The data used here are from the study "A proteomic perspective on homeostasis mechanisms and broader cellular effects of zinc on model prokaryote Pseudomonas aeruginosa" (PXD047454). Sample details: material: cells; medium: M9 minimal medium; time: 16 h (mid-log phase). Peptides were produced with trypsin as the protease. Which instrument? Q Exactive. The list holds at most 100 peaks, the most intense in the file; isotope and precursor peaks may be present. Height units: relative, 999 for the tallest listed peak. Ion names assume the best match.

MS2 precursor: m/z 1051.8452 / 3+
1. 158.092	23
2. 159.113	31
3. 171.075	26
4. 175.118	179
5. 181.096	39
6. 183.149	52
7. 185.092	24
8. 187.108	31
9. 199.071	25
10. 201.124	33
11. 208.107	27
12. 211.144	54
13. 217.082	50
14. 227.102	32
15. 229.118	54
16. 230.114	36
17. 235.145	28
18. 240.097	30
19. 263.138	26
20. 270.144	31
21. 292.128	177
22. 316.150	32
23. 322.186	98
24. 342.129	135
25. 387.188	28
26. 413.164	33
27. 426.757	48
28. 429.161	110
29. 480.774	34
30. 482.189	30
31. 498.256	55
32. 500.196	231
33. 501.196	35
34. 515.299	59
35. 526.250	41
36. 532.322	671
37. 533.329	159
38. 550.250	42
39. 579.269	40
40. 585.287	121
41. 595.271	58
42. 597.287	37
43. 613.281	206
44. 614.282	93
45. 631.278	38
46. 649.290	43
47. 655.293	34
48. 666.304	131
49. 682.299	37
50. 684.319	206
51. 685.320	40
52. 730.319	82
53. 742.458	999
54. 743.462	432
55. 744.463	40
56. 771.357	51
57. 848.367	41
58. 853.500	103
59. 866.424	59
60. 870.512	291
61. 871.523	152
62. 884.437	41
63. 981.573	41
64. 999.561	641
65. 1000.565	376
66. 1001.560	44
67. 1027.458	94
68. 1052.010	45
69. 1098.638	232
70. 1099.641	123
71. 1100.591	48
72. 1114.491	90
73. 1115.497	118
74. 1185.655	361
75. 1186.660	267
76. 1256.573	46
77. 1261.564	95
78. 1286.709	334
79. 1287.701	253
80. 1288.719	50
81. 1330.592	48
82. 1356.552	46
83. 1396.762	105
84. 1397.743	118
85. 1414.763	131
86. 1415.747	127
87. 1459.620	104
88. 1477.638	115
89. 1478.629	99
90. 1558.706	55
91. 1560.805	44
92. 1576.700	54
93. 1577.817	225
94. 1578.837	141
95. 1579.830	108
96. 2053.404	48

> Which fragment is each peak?
ion	m/z
y1-17	158.092
SV-28 internal	159.113
y1	175.118
PL-28 internal	183.149
b2	185.092
SV internal	187.108
SE-18 internal	199.071
SL internal	201.124
PL internal	211.144
SE internal	217.082
PE internal	227.102
LD internal	229.118
QT internal	230.114
VY-28 internal	235.145
VY internal	263.138
YQ internal	292.128
SLD internal	316.150
y2	322.186
PED internal	342.129
ASLD internal	387.188
PEDA internal	413.164
b4	429.161
b5-18	482.189
b5	500.196
b5 M+1	501.196
y4-17	515.299
PEDAL internal	526.250
y4	532.322
y4 M+1	533.329
a6	585.287
b6-18	595.271
PEDALA internal	597.287
b6	613.281
b6 M+1	614.282
b7-18	666.304
b7	684.319
b7 M+1	685.320
y6	742.458
y6 M+1	743.462
y6 M+2	744.463
b8	771.357
y7-17	853.500
b9-18	866.424
y7	870.512
y7 M+1	871.523
b9	884.437
y8	999.561
y8 M+1	1000.565
y8 M+2	1001.560
y9	1098.638
y9 M+1	1099.641
b11	1114.491
b11 M+1	1115.497
y10	1185.655
y10 M+1	1186.660
b12	1261.564
y11	1286.709
b13-18	1330.592
y12-18	1396.762
y12-17	1397.743
y12	1414.763
b14-18	1459.620
b14	1477.638
b14 M+1	1478.629
b15-18	1558.706
y13-17	1560.805
b15	1576.700
y13	1577.817

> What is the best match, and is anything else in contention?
{"SPEDALASLDDFSEVYQTSVEQPLPLFR": "99%"}